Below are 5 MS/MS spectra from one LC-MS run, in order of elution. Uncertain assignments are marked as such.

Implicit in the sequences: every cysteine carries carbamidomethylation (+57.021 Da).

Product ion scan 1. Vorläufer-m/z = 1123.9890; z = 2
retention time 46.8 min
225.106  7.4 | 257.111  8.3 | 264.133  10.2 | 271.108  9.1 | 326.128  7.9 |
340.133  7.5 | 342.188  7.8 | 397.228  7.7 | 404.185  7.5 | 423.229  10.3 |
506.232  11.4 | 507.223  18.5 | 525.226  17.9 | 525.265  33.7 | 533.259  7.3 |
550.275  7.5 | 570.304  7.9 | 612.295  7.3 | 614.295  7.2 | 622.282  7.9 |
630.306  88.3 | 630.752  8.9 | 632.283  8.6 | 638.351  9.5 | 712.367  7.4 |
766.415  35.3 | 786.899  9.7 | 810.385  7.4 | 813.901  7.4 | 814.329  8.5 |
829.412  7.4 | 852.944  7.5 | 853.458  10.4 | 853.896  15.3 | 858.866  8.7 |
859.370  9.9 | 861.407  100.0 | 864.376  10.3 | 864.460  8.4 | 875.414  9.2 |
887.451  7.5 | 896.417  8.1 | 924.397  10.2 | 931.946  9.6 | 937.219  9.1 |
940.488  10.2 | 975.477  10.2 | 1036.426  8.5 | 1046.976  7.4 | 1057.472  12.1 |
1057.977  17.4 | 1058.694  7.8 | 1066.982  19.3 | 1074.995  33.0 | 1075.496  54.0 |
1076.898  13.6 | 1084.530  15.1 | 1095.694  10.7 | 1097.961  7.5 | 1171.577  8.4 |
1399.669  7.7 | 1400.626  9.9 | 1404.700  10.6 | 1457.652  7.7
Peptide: GTEAS[Phospho]PPQNNSGSSSPVFTFR
Confidence in the match: 98%
Competing matches: none
Calculated mass: 2245.9641 Da | Observed mass: 2245.963 Da
Peak annotations:
225.106  7.4 (n/a) | 257.111  8.3 (n/a) | 264.133  10.2 (n/a) | 271.108  9.1 (n/a) | 326.128  7.9 (n/a) |
340.133  7.5 (n/a) | 342.188  7.8 (n/a) | 397.228  7.7 (n/a) | 404.185  7.5 (n/a) | 423.229  10.3 (y(3)+) |
506.232  11.4 (n/a) | 507.223  18.5 (n/a) | 525.226  17.9 (b(6)-H3PO4+) | 525.265  33.7 (n/a) | 533.259  7.3 (n/a) |
550.275  7.5 (n/a) | 570.304  7.9 (y(4)+) | 612.295  7.3 (n/a) | 614.295  7.2 (n/a) | 622.282  7.9 (b(7)-H3PO4+) |
630.306  88.3 (n/a) | 630.752  8.9 (n/a) | 632.283  8.6 (n/a) | 638.351  9.5 (n/a) | 712.367  7.4 (n/a) |
766.415  35.3 (y(6)+) | 786.899  9.7 (n/a) | 810.385  7.4 (n/a) | 813.901  7.4 (n/a) | 814.329  8.5 (n/a) |
829.412  7.4 (n/a) | 852.944  7.5 (n/a) | 853.458  10.4 (y(7)+) | 853.896  15.3 (n/a) | 858.866  8.7 (n/a) |
859.370  9.9 (n/a) | 861.407  100.0 (y(16)++) | 864.376  10.3 (b(9)-H3PO4+) | 864.460  8.4 (n/a) | 875.414  9.2 (n/a) |
887.451  7.5 (n/a) | 896.417  8.1 (n/a) | 924.397  10.2 (n/a) | 931.946  9.6 (n/a) | 937.219  9.1 (n/a) |
940.488  10.2 (y(8)+) | 975.477  10.2 (n/a) | 1036.426  8.5 (y(19)-NH3++) | 1046.976  7.4 (n/a) | 1057.472  12.1 (n/a) |
1057.977  17.4 (n/a) | 1058.694  7.8 (n/a) | 1066.982  19.3 (n/a) | 1074.995  33.0 (p-H3PO4++) | 1075.496  54.0 (p-H3PO4++ isotope) |
1076.898  13.6 (n/a) | 1084.530  15.1 (y(10)+) | 1095.694  10.7 (n/a) | 1097.961  7.5 (n/a) | 1171.577  8.4 (y(11)+) |
1399.669  7.7 (y(13)+) | 1400.626  9.9 (n/a) | 1404.700  10.6 (n/a) | 1457.652  7.7 (n/a)

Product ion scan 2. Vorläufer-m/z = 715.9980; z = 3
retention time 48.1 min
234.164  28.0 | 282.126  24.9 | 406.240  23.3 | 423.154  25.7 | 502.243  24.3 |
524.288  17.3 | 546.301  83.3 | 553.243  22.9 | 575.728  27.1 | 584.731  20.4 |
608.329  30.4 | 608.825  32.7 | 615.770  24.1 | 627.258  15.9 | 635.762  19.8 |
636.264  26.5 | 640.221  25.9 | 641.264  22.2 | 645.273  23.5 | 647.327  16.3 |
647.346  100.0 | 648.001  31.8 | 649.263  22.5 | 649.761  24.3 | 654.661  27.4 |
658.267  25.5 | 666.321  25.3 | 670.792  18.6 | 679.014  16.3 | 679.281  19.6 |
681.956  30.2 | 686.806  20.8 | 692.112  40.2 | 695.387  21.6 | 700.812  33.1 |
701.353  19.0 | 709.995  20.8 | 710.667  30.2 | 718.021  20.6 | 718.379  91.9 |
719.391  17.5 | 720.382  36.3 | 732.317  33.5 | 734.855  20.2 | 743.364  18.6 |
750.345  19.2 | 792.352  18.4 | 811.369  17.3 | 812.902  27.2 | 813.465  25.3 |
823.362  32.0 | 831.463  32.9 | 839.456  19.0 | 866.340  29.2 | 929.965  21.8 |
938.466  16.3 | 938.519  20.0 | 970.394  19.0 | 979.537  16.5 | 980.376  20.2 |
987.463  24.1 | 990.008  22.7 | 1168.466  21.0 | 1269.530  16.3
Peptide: ATS[Phospho]EIFHSQSFLATGSNLR
Confidence in the match: 40%
Competing matches: ATSEIFHS[Phospho]QSFLATGSNLR [35%]; ATSEIFHSQS[Phospho]FLATGSNLR [10%]
Observed mass: 2144.972 Da
Peak annotations (top candidate):
234.164  28.0 (n/a) | 282.126  24.9 (n/a) | 406.240  23.3 (n/a) | 423.154  25.7 (n/a) | 502.243  24.3 (n/a) |
524.288  17.3 (y(10)-H2O++) | 546.301  83.3 (y(5)+) | 553.243  22.9 (n/a) | 575.728  27.1 (b(10)-H2O++) | 584.731  20.4 (b(10)++) |
608.329  30.4 (n/a) | 608.825  32.7 (n/a) | 615.770  24.1 (n/a) | 627.258  15.9 (n/a) | 635.762  19.8 (n/a) |
636.264  26.5 (n/a) | 640.221  25.9 (n/a) | 641.264  22.2 (n/a) | 645.273  23.5 (n/a) | 647.327  16.3 (n/a) |
647.346  100.0 (y(6)+) | 648.001  31.8 (n/a) | 649.263  22.5 (b(11)-H2O++) | 649.761  24.3 (b(11)-NH3++) | 654.661  27.4 (n/a) |
658.267  25.5 (b(11)++) | 666.321  25.3 (n/a) | 670.792  18.6 (n/a) | 679.014  16.3 (n/a) | 679.281  19.6 (n/a) |
681.956  30.2 (n/a) | 686.806  20.8 (n/a) | 692.112  40.2 (n/a) | 695.387  21.6 (n/a) | 700.812  33.1 (n/a) |
701.353  19.0 (y(7)-NH3+) | 709.995  20.8 (p-H2O+++) | 710.667  30.2 (n/a) | 718.021  20.6 (n/a) | 718.379  91.9 (y(7)+) |
719.391  17.5 (n/a) | 720.382  36.3 (n/a) | 732.317  33.5 (n/a) | 734.855  20.2 (n/a) | 743.364  18.6 (n/a) |
750.345  19.2 (b(13)++) | 792.352  18.4 (b(14)-NH3++) | 811.369  17.3 (n/a) | 812.902  27.2 (n/a) | 813.465  25.3 (y(8)-H2O+) |
823.362  32.0 (n/a) | 831.463  32.9 (y(8)+) | 839.456  19.0 (n/a) | 866.340  29.2 (b(7)+) | 929.965  21.8 (n/a) |
938.466  16.3 (y(17)-H3PO4++) | 938.519  20.0 (n/a) | 970.394  19.0 (n/a) | 979.537  16.5 (n/a) | 980.376  20.2 (n/a) |
987.463  24.1 (y(17)++) | 990.008  22.7 (n/a) | 1168.466  21.0 (b(10)+) | 1269.530  16.3 (n/a)

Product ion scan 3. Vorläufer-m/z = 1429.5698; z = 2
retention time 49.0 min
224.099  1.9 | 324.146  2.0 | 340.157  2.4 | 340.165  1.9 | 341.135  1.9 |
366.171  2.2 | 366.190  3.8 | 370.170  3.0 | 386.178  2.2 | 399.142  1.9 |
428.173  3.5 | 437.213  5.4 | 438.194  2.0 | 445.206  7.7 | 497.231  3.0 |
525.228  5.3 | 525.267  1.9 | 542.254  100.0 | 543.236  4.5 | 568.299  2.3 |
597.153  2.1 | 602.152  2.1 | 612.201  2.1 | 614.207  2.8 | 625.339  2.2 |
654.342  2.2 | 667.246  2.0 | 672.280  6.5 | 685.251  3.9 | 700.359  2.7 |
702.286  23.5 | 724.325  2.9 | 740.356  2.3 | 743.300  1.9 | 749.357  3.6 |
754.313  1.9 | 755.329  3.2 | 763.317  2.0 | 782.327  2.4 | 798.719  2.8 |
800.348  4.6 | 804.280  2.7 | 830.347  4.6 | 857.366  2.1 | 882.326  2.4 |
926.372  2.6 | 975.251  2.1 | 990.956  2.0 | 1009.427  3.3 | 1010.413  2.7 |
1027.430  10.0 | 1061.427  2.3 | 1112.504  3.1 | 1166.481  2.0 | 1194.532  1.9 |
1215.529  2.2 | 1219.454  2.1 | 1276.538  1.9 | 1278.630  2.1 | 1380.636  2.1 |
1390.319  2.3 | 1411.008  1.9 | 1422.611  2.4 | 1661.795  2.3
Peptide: DGAELGEAGGST[Phospho]PNTVTMEMQCPPGNAS
Confidence in the match: 45%
Competing matches: DGAELGEAGGS[Phospho]TPNTVTMEMQCPPGNAS [20%]; DGAELGEAGGSTPNTVT[Phospho]MEMQCPPGNAS [15%]; DGAELGEAGGSTPNT[Phospho]VTMEMQCPPGNAS [10%]
Observed mass: 2857.125 Da
Peak annotations (top candidate):
224.099  1.9 (n/a) | 324.146  2.0 (n/a) | 340.157  2.4 (n/a) | 340.165  1.9 (n/a) | 341.135  1.9 (n/a) |
366.171  2.2 (n/a) | 366.190  3.8 (n/a) | 370.170  3.0 (n/a) | 386.178  2.2 (n/a) | 399.142  1.9 (n/a) |
428.173  3.5 (y(5)-NH3+) | 437.213  5.4 (internal PPGNA) | 438.194  2.0 (n/a) | 445.206  7.7 (y(5)+) | 497.231  3.0 (n/a) |
525.228  5.3 (b(6)-H2O+) | 525.267  1.9 (n/a) | 542.254  100.0 (y(6)+) | 543.236  4.5 (b(6)+) | 568.299  2.3 (n/a) |
597.153  2.1 (n/a) | 602.152  2.1 (n/a) | 612.201  2.1 (n/a) | 614.207  2.8 (n/a) | 625.339  2.2 (n/a) |
654.342  2.2 (n/a) | 667.246  2.0 (n/a) | 672.280  6.5 (b(7)+) | 685.251  3.9 (y(7)-NH3+) | 700.359  2.7 (n/a) |
702.286  23.5 (y(7)+) | 724.325  2.9 (n/a) | 740.356  2.3 (n/a) | 743.300  1.9 (n/a) | 749.357  3.6 (n/a) |
754.313  1.9 (n/a) | 755.329  3.2 (n/a) | 763.317  2.0 (n/a) | 782.327  2.4 (b(9)-H2O+) | 798.719  2.8 (n/a) |
800.348  4.6 (b(9)+) | 804.280  2.7 (n/a) | 830.347  4.6 (y(8)+) | 857.366  2.1 (b(10)+) | 882.326  2.4 (n/a) |
926.372  2.6 (b(11)-H2O+) | 975.251  2.1 (n/a) | 990.956  2.0 (n/a) | 1009.427  3.3 (n/a) | 1010.413  2.7 (n/a) |
1027.430  10.0 (b(12)-H3PO4+) | 1061.427  2.3 (n/a) | 1112.504  3.1 (n/a) | 1166.481  2.0 (n/a) | 1194.532  1.9 (n/a) |
1215.529  2.2 (n/a) | 1219.454  2.1 (n/a) | 1276.538  1.9 (n/a) | 1278.630  2.1 (n/a) | 1380.636  2.1 (n/a) |
1390.319  2.3 (n/a) | 1411.008  1.9 (n/a) | 1422.611  2.4 (n/a) | 1661.795  2.3 (n/a)

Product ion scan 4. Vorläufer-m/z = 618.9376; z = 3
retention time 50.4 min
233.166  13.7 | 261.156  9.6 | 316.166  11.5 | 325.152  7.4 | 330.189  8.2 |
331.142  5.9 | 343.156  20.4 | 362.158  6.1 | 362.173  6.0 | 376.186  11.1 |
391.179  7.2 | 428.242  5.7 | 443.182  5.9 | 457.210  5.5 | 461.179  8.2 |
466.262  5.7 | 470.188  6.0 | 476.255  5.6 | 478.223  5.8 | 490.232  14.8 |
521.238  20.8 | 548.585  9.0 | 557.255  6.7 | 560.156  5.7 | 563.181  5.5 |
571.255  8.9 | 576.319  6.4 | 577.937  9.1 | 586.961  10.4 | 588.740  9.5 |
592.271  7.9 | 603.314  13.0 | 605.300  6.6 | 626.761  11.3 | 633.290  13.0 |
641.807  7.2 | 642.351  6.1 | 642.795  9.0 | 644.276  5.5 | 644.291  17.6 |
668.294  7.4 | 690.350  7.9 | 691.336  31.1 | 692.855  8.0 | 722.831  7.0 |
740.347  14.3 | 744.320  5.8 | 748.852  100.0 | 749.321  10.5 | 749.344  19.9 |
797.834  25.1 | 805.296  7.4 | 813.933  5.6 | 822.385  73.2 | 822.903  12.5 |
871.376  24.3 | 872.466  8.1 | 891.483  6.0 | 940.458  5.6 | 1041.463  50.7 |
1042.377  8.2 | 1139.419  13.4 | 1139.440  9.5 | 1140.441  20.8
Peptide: IFDVQLPHYS[Phospho]PSDEK
Confidence in the match: 75%
Competing matches: IFDVQLPHYSPS[Phospho]DEK [15%]
Observed mass: 1853.791 Da
Peak annotations (top candidate):
233.166  13.7 (a(2)+) | 261.156  9.6 (b(2)+) | 316.166  11.5 (n/a) | 325.152  7.4 (n/a) | 330.189  8.2 (n/a) |
331.142  5.9 (n/a) | 343.156  20.4 (n/a) | 362.158  6.1 (n/a) | 362.173  6.0 (n/a) | 376.186  11.1 (b(3)+) |
391.179  7.2 (y(3)+) | 428.242  5.7 (n/a) | 443.182  5.9 (n/a) | 457.210  5.5 (n/a) | 461.179  8.2 (y(4)-NH3+) |
466.262  5.7 (n/a) | 470.188  6.0 (n/a) | 476.255  5.6 (n/a) | 478.223  5.8 (y(4)+) | 490.232  14.8 (n/a) |
521.238  20.8 (y(9)-H3PO4++) | 548.585  9.0 (n/a) | 557.255  6.7 (y(5)-H2O+) | 560.156  5.7 (n/a) | 563.181  5.5 (n/a) |
571.255  8.9 (n/a) | 576.319  6.4 (n/a) | 577.937  9.1 (n/a) | 586.961  10.4 (n/a) | 588.740  9.5 (n/a) |
592.271  7.9 (n/a) | 603.314  13.0 (b(5)+) | 605.300  6.6 (n/a) | 626.761  11.3 (y(10)++) | 633.290  13.0 (n/a) |
641.807  7.2 (y(11)-H3PO4++) | 642.351  6.1 (n/a) | 642.795  9.0 (n/a) | 644.276  5.5 (n/a) | 644.291  17.6 (y(6)-H3PO4+) |
668.294  7.4 (n/a) | 690.350  7.9 (n/a) | 691.336  31.1 (y(12)-H3PO4++) | 692.855  8.0 (n/a) | 722.831  7.0 (n/a) |
740.347  14.3 (n/a) | 744.320  5.8 (n/a) | 748.852  100.0 (y(13)-H3PO4++) | 749.321  10.5 (n/a) | 749.344  19.9 (n/a) |
797.834  25.1 (y(13)++) | 805.296  7.4 (n/a) | 813.933  5.6 (n/a) | 822.385  73.2 (y(14)-H3PO4++) | 822.903  12.5 (n/a) |
871.376  24.3 (y(14)++) | 872.466  8.1 (n/a) | 891.483  6.0 (n/a) | 940.458  5.6 (n/a) | 1041.463  50.7 (y(9)-H3PO4+) |
1042.377  8.2 (y(8)+) | 1139.419  13.4 (n/a) | 1139.440  9.5 (y(9)+) | 1140.441  20.8 (n/a)

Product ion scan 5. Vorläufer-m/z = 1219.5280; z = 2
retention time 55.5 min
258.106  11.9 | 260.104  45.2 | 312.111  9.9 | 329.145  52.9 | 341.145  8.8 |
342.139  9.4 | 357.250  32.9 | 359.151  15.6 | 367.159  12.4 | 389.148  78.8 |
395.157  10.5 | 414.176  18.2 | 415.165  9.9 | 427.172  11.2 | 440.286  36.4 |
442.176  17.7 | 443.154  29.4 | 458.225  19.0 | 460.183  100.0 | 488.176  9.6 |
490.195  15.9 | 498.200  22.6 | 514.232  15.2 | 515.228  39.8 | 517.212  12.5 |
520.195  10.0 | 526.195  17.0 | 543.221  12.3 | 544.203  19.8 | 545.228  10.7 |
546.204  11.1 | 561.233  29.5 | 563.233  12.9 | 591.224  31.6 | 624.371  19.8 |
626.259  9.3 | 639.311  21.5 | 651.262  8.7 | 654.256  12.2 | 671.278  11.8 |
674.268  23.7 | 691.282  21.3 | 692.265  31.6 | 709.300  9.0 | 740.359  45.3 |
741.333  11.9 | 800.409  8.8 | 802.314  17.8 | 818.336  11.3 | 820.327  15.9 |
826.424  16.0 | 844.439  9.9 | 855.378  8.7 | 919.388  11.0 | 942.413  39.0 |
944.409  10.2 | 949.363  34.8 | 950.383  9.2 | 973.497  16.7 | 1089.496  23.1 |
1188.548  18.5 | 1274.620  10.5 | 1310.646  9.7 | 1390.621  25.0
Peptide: MQEAMTQEVSDVFSDTTT[Phospho]PIK
Confidence in the match: 98%
Competing matches: none
Calculated mass: 2437.0430 Da | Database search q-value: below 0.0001 | Observed mass: 2437.041 Da
Peak annotations:
258.106  11.9 (internal QE) | 260.104  45.2 (b(2)+) | 312.111  9.9 (n/a) | 329.145  52.9 (internal QEA) | 341.145  8.8 (n/a) |
342.139  9.4 (n/a) | 357.250  32.9 (y(3)+) | 359.151  15.6 (n/a) | 367.159  12.4 (n/a) | 389.148  78.8 (b(3)+) |
395.157  10.5 (n/a) | 414.176  18.2 (n/a) | 415.165  9.9 (n/a) | 427.172  11.2 (n/a) | 440.286  36.4 (y(4)-H3PO4+) |
442.176  17.7 (b(4)-H2O+) | 443.154  29.4 (b(4)-NH3+) | 458.225  19.0 (internal TQEV) | 460.183  100.0 (b(4)+) | 488.176  9.6 (n/a) |
490.195  15.9 (internal MTQE) | 498.200  22.6 (n/a) | 514.232  15.2 (n/a) | 515.228  39.8 (n/a) | 517.212  12.5 (n/a) |
520.195  10.0 (n/a) | 526.195  17.0 (n/a) | 543.221  12.3 (n/a) | 544.203  19.8 (n/a) | 545.228  10.7 (n/a) |
546.204  11.1 (n/a) | 561.233  29.5 (n/a) | 563.233  12.9 (a(5)+) | 591.224  31.6 (b(5)+) | 624.371  19.8 (n/a) |
626.259  9.3 (n/a) | 639.311  21.5 (y(5)+) | 651.262  8.7 (n/a) | 654.256  12.2 (n/a) | 671.278  11.8 (n/a) |
674.268  23.7 (b(6)-H2O+) | 691.282  21.3 (n/a) | 692.265  31.6 (b(6)+) | 709.300  9.0 (n/a) | 740.359  45.3 (y(6)+) |
741.333  11.9 (n/a) | 800.409  8.8 (n/a) | 802.314  17.8 (b(7)-H2O+) | 818.336  11.3 (n/a) | 820.327  15.9 (b(7)+) |
826.424  16.0 (n/a) | 844.439  9.9 (y(8)-H3PO4+) | 855.378  8.7 (y(7)+) | 919.388  11.0 (n/a) | 942.413  39.0 (y(8)+) |
944.409  10.2 (n/a) | 949.363  34.8 (b(8)+) | 950.383  9.2 (n/a) | 973.497  16.7 (n/a) | 1089.496  23.1 (y(9)+) |
1188.548  18.5 (y(10)+) | 1274.620  10.5 (n/a) | 1310.646  9.7 (n/a) | 1390.621  25.0 (y(12)+)

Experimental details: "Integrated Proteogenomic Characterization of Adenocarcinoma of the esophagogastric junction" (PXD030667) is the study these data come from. Sample organism: Homo sapiens. Proteogenomic study of adenocarcinoma of the esophagogastric junction (AEG), profiling the proteome and phosphoproteome of tumor tissues and paired normal adjacent tissues from 103 untreated patients. Tumor versus normal differences and proteomic subtypes of tumors were examined. Tissue ground in liquid nitrogen, Triton X-100 lysis, TCA precipitation, trypsin digestion; IMAC phosphopeptide enrichment for phosphoproteome; nanoElute nanoLC on 25 cm C18 column, timsTOF Pro in PASEF mode. Enzymatic digestion was performed using trypsin.